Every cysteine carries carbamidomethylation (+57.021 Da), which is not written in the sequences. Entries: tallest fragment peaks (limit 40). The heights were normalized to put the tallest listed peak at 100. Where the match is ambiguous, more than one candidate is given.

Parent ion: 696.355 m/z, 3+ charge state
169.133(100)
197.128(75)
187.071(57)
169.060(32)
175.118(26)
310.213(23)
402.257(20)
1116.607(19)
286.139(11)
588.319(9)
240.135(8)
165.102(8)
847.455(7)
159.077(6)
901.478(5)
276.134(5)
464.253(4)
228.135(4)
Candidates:
  EGVPVIINLSQM[+15.9949]SDADARR - 90%
Modifications: oxidation on M12; Calculated monoisotopic mass: 2086.0477 Da; Cleavages seen: 5 of 18; From protein: Cell division protein SepF (sepF, A0ACD4BAF6); Position in protein: 87-105; Measured neutral mass: 2086.043 Da
Matched peaks:
| m/z | ion |
|---|---|
| 159.077 | a2 |
| 169.060 | b2-H2O |
| 169.133 | int(VP-CO) |
| 175.118 | y1 |
| 187.071 | b2 |
| 197.128 | int(VP) |
| 228.135 | int(IN) |
| 286.139 | b3 |
| 310.213 | int(PVI) |
| 402.257 | y3 |
| 464.253 | b5-H2O |
| 588.319 | y5 |

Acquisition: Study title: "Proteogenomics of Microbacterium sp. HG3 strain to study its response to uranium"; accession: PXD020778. Organism: Microbacterium sp. Conditions of this sample: strain: HG3. Enzyme used for proteolysis: trypsin. Instrument = Q Exactive HF.